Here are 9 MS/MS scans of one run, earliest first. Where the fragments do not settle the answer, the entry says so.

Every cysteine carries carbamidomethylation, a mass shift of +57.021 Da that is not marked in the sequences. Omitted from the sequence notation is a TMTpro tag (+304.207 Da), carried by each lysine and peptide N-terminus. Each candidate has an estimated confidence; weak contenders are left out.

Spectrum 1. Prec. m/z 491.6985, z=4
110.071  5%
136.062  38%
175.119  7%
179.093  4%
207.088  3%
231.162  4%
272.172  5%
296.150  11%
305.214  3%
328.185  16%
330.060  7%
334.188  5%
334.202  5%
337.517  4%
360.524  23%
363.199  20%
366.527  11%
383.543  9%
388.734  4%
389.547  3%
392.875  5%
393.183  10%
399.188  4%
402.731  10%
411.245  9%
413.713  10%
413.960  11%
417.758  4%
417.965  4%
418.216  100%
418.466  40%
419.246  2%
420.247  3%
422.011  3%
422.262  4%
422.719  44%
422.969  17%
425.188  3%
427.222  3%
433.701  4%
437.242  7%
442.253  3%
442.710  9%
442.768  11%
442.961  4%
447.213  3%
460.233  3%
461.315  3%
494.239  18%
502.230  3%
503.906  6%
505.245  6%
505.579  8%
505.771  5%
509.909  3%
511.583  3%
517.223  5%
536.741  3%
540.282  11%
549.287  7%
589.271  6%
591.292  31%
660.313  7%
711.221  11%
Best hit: RHS[Phospho]HS[Phospho]HS[Phospho]PMSTR
Confidence in the match: 0.98
Chemical formula: C64[13C]7H118N25[15N]2O30P3S
Matched intensity: 21%
Cleavages seen: 5 of 11
Measured neutral mass: 1962.765 Da
Stretches of unproven order: H2-S7, S10-T11
Matched peaks: y5 at 591.29, y3 at 363.20, y4 at 494.24, y5(2+) at 296.15, b4-H3PO4(2+) at 402.73, b4-H2O(2+) at 442.71, y6-H3PO4 at 660.31, y1 at 175.12, Imm-H at 110.07, b3-H3PO4(2+) at 334.20, b1(2+) at 231.16, y7-H3PO4(2+) at 399.19, cleaved tag at 305.21, b1 at 461.32

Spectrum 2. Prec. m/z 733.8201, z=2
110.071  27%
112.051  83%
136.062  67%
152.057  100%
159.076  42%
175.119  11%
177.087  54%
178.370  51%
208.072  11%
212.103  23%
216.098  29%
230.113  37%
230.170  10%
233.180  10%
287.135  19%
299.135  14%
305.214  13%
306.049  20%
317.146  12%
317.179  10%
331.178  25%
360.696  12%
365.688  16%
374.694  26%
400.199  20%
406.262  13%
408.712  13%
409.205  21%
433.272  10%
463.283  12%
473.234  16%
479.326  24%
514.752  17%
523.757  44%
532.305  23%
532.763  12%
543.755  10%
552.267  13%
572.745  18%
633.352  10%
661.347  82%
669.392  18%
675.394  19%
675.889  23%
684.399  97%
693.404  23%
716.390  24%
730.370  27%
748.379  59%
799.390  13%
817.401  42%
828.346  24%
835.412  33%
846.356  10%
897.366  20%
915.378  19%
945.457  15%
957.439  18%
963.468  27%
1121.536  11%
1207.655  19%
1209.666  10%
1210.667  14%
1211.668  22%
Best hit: TGS[Phospho]ESSQTGASA
Confidence in the match: 0.99
Chemical formula: C48[13C]7H93N14[15N]2O28P
Matched intensity: 32%
Cleavages seen: 4 of 11
Measured neutral mass: 1465.626 Da
Stretches of unproven order: S3-S5, S6-A10, S11-A12
Matched peaks: b4-H3PO4 at 661.35, b5-H3PO4 at 748.38, y2 at 177.09, y2-H2O at 159.08, y3-H2O at 230.11, b6-H3PO4 at 835.41, int(GAS) at 216.10, b7-H3PO4 at 963.47, b5-H2O at 828.35, b3-H3PO4 at 532.31, y4-H2O at 287.14, b6-H2O at 915.38, int(SQT-H2O) at 299.14, cleaved tag at 305.21, b1 at 406.26, b2 at 463.28, int(SQT) at 317.15, b9-H3PO4 at 1121.54, b5 at 846.36

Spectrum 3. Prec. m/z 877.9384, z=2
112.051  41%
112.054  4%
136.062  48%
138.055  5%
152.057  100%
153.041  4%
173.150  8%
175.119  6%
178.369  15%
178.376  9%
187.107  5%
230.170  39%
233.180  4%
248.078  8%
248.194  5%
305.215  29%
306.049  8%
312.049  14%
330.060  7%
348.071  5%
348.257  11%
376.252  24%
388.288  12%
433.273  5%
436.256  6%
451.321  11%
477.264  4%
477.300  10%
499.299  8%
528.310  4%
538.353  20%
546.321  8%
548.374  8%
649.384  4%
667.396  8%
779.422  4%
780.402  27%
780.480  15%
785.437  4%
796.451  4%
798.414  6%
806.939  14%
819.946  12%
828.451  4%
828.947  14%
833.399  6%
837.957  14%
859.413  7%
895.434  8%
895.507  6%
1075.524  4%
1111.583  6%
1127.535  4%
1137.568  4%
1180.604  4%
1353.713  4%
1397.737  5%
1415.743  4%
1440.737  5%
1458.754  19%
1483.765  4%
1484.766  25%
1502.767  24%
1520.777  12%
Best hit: ATS[Phospho]SEDLEKS
Confidence in the match: 0.95
Chemical formula: C58[13C]14H122N13[15N]4O30P
Matched intensity: 20%
Cleavages seen: 7 of 9
Measured neutral mass: 1753.862 Da
Stretches of unproven order: S4-E5, K9-S10
Matched peaks: cleaved tag at 305.22, b1 at 376.25, y2 at 538.35, y4 at 780.48, p-H3PO4(2+) at 828.95, a1 at 348.26, b2 at 477.30, y3 at 667.40, b3-H3PO4 at 546.32, y7 at 1111.58, y5 at 895.51, y8-H3PO4 at 1180.60, y3-H2O at 649.38

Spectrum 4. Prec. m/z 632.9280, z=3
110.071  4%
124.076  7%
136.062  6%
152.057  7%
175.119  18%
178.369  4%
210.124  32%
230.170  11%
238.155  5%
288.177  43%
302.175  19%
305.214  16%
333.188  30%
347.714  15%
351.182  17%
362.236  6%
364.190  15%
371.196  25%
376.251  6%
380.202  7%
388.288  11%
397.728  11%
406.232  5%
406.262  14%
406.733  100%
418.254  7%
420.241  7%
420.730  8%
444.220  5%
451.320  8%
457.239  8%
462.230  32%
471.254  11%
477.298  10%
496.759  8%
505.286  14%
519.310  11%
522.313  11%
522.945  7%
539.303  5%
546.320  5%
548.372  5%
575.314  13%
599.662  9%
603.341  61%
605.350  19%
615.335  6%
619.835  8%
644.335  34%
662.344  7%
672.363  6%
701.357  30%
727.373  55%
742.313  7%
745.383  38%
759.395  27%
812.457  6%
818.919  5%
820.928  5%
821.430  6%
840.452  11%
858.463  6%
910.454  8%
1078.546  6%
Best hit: TAS[Phospho]GSS[Phospho]VTS[Phospho]LEGTR
Confidence in the match: 0.50
Alternatives: TAS[Phospho]GS[Phospho]SVTS[Phospho]LEGTR (prob. 0.35)
Measured neutral mass: 1895.762 Da
Matched peaks (top candidate): b4-H3PO4 at 603.34, y7-H3PO4 at 745.38, y6-H3PO4 at 644.34, y4 at 462.23, y3 at 333.19, y1 at 175.12, cleaved tag at 305.21, b1 at 406.26, y5 at 575.31, b2 at 477.30, y6 at 742.31, y4-H2O at 444.22, b3-H3PO4 at 546.32

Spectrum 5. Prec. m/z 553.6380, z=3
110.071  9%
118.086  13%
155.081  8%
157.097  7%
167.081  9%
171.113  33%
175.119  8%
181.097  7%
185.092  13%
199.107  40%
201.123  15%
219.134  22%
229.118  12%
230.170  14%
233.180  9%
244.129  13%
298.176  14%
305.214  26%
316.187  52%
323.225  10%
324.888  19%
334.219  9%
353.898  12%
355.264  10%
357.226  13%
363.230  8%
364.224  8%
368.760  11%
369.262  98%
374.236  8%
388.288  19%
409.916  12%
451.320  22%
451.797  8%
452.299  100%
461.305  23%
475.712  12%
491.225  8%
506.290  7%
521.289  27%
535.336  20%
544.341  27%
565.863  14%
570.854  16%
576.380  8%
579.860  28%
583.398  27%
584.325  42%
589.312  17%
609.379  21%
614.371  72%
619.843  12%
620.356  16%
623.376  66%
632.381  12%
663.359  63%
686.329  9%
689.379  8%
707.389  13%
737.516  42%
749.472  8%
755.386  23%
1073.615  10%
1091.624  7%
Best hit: KPS[Phospho]PSASPTV
Confidence in the match: 0.90
Alternatives: KPSPS[Phospho]ASPTV (prob. 0.10)
Chemical formula: C58[13C]14H122N13[15N]4O24P
Matched intensity: 54%
Cleavages seen: 4 of 9
Measured neutral mass: 1657.892 Da
Stretches of unproven order: P2-S7
Matched peaks (top candidate): b3-H3PO4(2+) at 452.30, b1(2+) at 369.26, b7-H3PO4(2+) at 623.38, b7-H2O(2+) at 663.36, y3 at 316.19, b5-H2O(2+) at 584.33, b1 at 737.52, int(PT) at 199.11, int(PT-CO) at 171.11, b6-H3PO4(2+) at 579.86, b5-H3PO4(2+) at 544.34, cleaved tag at 305.21, y2 at 219.13, y2-H2O at 201.12, y3-H2O at 298.18, int(PS) at 185.09, y1 at 118.09, b6-H2O(2+) at 619.84, int(PS-H2O) at 167.08, int(PS-CO) at 157.10, int(PT-H2O) at 181.10

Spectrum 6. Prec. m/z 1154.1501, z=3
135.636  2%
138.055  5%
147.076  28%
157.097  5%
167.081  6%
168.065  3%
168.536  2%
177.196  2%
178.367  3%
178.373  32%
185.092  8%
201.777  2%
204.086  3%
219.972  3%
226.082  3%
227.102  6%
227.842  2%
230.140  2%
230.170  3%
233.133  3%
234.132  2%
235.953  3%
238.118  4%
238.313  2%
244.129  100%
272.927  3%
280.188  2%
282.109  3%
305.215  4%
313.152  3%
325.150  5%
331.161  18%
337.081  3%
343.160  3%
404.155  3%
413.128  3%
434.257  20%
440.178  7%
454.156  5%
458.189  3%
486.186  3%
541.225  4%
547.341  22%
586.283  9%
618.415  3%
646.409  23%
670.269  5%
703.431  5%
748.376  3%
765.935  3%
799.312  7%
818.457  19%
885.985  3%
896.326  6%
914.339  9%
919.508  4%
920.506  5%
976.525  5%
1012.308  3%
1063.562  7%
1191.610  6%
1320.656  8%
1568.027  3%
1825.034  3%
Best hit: ELVGDTGSQEGDNEQPSGS[Phospho]ETEEDPSASPQ
Confidence in the match: 0.40
Alternatives: ELVGDTGSQEGDNEQPS[Phospho]GSETEEDPSASPQ (prob. 0.30); ELVGDTGSQEGDNEQPSGSET[Phospho]EEDPSASPQ (prob. 0.20)
Measured neutral mass: 3459.428 Da
Matched peaks (top candidate): y2 at 244.13, y1 at 147.08, b3 at 646.41, b2 at 547.34, b1 at 434.26, b5 at 818.46, y3 at 331.16, y6 at 586.28, int(PS) at 185.09, b10 at 1320.66, b8 at 1063.56, int(PS-H2O) at 167.08, y2-NH3 at 227.10, b9 at 1191.61, b7 at 976.53, b4 at 703.43, int(VG) at 157.10, b6 at 919.51, cleaved tag at 305.22, int(PSAS) at 343.16, a3 at 618.42, y3-H2O at 313.15

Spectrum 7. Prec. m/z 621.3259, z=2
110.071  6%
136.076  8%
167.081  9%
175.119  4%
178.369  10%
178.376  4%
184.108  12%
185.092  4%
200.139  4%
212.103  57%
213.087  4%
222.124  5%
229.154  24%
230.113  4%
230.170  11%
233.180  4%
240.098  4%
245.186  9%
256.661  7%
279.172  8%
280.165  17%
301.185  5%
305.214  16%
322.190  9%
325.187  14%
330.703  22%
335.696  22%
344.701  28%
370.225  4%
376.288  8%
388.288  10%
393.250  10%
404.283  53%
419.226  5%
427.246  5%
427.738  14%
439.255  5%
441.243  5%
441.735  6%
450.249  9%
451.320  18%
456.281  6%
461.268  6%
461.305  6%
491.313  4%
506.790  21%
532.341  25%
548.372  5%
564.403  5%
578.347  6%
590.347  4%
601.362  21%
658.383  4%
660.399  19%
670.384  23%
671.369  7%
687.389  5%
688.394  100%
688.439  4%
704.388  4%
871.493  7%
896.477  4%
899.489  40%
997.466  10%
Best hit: VQS[Phospho]SPNLL
Confidence in the match: 0.75
Alternatives: VQSS[Phospho]PNLL (prob. 0.25)
Measured neutral mass: 1240.637 Da
Matched peaks (top candidate): b4-H3PO4 at 688.39, b1 at 404.28, b6-H3PO4 at 899.49, b2 at 532.34, b3-H3PO4 at 601.36, cleaved tag at 305.21, int(PNL) at 325.19, b6 at 997.47, y2 at 245.19, a1 at 376.29, y4 at 456.28, y4-NH3 at 439.26

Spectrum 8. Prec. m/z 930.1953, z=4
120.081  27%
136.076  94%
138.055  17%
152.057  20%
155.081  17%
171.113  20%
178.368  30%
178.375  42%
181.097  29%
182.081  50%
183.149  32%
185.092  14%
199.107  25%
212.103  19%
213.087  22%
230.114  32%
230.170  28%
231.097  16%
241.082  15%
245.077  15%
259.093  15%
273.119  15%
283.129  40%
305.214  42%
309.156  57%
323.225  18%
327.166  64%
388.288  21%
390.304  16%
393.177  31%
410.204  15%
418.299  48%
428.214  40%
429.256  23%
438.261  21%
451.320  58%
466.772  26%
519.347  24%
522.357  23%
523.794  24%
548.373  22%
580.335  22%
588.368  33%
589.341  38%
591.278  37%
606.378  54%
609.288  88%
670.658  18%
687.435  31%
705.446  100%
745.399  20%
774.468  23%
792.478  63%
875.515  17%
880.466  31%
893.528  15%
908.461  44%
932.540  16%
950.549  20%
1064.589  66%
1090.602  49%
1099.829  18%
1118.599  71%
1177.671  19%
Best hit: ITSVSTGNLCTEEQS[Phospho]PPPRPEAYPIPTQTY
Confidence in the match: 0.80
Alternatives: ITSVSTGNLCT[Phospho]EEQSPPPRPEAYPIPTQTY (prob. 0.10)
Measured neutral mass: 3716.752 Da
Matched peaks (top candidate): b4 at 705.45, Imm-Y at 136.08, y5 at 609.29, b8 at 1064.59, int(PTQ) at 327.17, b5 at 792.48, int(PTQ-H2O) at 309.16, b3 at 606.38, y1 at 182.08, b1 at 418.30, cleaved tag at 305.21, y2 at 283.13, int(PTQT) at 428.21, y5-H2O at 591.28, b3-H2O at 588.37, int(TQ) at 230.11, y3-H2O at 393.18, b4-H2O at 687.44, int(PT-H2O) at 181.10, int(PT) at 199.11, b2 at 519.35, b5-H2O at 774.47, int(TE-H2O) at 213.09, b7 at 950.55, int(PT-CO) at 171.11, b9 at 1177.67, int(TQ-H2O) at 212.10, b6-H2O at 875.52, a1 at 390.30, int(TE) at 231.10, b7-H2O at 932.54, int(EE) at 259.09, int(TGN) at 273.12, int(EE-H2O) at 241.08, b6 at 893.53

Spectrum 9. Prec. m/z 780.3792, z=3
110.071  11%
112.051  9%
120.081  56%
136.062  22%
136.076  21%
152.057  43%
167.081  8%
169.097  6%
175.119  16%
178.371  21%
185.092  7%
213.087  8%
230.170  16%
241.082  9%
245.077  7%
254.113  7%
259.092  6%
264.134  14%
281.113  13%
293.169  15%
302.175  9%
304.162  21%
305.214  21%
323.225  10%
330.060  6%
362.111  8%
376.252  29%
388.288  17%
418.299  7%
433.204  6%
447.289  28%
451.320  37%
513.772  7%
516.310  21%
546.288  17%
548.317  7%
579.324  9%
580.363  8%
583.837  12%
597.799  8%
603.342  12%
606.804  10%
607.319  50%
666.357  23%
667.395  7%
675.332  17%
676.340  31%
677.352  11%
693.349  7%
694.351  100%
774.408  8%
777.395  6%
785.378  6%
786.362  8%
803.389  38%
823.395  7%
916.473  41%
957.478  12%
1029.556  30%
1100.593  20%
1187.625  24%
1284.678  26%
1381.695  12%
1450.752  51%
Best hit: AACSPPS[Phospho]PSALIQELEER
Confidence in the match: 0.99
Chemical formula: C90[13C]7H161N24[15N]2O36PS
Matched intensity: 59%
Cleavages seen: 15 of 17
Measured neutral mass: 2338.116 Da
Stretches of unproven order: P5-S7
Matched peaks: b4 at 694.35, y13-H3PO4 at 1450.75, b3 at 607.32, y7 at 916.47, y6 at 803.39, b4-H2O at 676.34, y8 at 1029.56, b1 at 376.25, b2 at 447.29, y11 at 1284.68, y10 at 1187.63, a4 at 666.36, y2 at 304.16, cleaved tag at 305.21, y9 at 1100.59, y5 at 675.33, y4 at 546.29, y1 at 175.12, b7-H3PO4 at 957.48, y12-H3PO4(2+) at 677.35, int(EE-H2O) at 241.08, a3 at 579.32, y6-NH3 at 786.36, int(SP-H2O) at 167.08, int(PPS[Phospho]) at 362.11, y14-H3PO4(2+) at 774.41, y14(2+) at 823.40, int(SP) at 185.09, y6-H2O at 785.38, int(EE) at 259.09, y3 at 433.20

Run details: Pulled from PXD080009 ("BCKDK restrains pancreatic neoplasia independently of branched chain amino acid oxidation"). This sample is of Mus musculus origin. Conditions of this sample: material: pancreas tissue; extract: phosphopeptide enrichment (Fe-NTA). Enzyme: trypsin. The spectra come from Orbitrap Fusion Lumos, and fragmentation was by HCD.